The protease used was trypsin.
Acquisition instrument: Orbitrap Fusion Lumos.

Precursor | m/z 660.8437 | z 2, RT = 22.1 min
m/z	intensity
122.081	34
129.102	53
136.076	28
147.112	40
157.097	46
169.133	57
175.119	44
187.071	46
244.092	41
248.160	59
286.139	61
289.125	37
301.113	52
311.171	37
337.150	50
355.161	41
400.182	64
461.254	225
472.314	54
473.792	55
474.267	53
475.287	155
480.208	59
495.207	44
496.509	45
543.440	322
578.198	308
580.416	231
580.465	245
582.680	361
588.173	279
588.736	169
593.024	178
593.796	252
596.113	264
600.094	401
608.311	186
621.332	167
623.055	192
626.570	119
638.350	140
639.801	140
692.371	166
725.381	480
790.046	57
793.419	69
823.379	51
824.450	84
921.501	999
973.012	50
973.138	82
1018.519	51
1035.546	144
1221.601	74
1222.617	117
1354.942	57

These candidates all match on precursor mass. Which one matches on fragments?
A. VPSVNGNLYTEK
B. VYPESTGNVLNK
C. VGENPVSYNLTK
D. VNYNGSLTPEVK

C. The b and y ions that match come to 2 for A, 2 for B, 13 for C and 2 for D.

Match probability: 99%
Ion assignments: y1 (147.112), y2 (248.160), y4 (475.287), y5 (638.350), y6 (725.381), y7 (824.450), y8 (921.501), y8^2 (461.254), y9 (1035.546), y11 (1221.601), b2 (157.097), b3 (286.139), b4 (400.182), y9-NH3 (1018.519), b5-NH3 (480.208), a2 (129.102), int(GEN) (301.113), int(NPV) (311.171), Y immonium (136.076)